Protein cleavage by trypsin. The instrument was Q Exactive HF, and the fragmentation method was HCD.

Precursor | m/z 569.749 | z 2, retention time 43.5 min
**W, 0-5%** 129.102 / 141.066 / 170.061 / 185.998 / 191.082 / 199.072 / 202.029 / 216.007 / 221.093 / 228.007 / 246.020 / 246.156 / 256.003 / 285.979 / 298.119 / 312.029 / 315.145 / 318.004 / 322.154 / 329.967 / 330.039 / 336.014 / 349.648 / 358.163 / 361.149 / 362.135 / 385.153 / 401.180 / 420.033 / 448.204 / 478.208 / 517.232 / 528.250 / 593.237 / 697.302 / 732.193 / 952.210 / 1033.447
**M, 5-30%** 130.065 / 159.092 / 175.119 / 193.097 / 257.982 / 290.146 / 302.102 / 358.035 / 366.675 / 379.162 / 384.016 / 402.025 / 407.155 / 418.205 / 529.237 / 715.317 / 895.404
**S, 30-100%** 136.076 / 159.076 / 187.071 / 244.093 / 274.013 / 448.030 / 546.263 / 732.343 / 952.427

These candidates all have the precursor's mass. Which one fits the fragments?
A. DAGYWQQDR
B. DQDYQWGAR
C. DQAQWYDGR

The answer is A.

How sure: 99%
What each peak is: y1 (175.12), y2 (290.15), y3 (418.21), y4 (546.26), y5 (732.34), y5++ (366.68), y6 (895.40), y6++ (448.20), y7 (952.43), b2 (187.07), b3 (244.09), b4 (407.16), b5 (593.24), y3-NH3 (401.18), y4-H2O (528.25), y4-NH3 (529.24), y5-NH3 (715.32), y5-NH3++ (358.16), a2 (159.08), a4 (379.16), GY-CO internal (193.10), GY internal (221.09), WQ internal (315.15), YWQ internal (478.21), imm Y (136.08), imm W (159.09)